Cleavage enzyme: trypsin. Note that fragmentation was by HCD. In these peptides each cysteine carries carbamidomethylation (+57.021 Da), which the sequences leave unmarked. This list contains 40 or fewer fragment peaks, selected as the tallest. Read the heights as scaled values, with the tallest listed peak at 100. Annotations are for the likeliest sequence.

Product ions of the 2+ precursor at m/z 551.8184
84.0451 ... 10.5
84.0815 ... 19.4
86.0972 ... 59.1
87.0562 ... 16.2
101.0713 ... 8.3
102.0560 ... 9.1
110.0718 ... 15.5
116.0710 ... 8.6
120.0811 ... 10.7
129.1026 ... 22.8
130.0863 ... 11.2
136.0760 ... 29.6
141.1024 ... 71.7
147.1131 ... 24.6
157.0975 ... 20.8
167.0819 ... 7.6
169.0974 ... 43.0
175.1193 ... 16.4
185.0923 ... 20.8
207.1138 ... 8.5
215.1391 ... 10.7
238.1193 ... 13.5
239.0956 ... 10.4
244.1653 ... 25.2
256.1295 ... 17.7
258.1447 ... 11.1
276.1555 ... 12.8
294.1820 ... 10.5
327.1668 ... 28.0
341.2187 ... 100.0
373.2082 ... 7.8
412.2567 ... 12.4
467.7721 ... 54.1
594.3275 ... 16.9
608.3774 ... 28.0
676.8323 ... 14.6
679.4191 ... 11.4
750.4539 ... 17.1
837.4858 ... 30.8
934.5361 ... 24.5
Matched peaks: y1 at 147.1131; y2 at 244.1653; y3 at 341.2187; y4 at 412.2567; y6 at 608.3774; y7 at 679.4191; y8 at 750.4539; y9 at 837.4858; y10 at 934.5361; y10++ at 467.7721; b2 at 169.0974; y1-H2O at 129.1026; y1-NH3 at 130.0863; a2 at 141.1024; PS-CO internal at 157.0975; PS-H2O internal at 167.0819; PS internal at 185.0923; APS-H2O internal at 238.1193; APS internal at 256.1295; APSA internal at 327.1668; K-NH3 immonium at 84.0815
Potential peptides:
  PAPSAAPVAPPK [99%]
Theoretical neutral mass: 1101.6182 Da
Precursor error: +3.6 ppm
Bonds covered: 9 of 11
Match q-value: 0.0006
Neutral mass: 1101.622 Da
Order taken from the database: P1-A2, P7-V8